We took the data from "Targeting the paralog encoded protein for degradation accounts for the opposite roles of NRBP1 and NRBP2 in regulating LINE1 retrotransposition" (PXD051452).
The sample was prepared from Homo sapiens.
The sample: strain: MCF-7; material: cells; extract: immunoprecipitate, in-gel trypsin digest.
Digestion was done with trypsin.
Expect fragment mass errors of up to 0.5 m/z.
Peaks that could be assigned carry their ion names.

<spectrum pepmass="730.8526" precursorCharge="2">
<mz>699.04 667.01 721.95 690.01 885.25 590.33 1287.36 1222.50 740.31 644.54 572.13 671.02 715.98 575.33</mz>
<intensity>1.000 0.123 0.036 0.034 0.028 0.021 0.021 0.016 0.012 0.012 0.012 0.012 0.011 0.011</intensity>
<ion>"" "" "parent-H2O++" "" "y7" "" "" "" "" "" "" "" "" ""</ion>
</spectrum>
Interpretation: AM[Oxidation]VEEM[Oxidation]QGHLKR [tentative]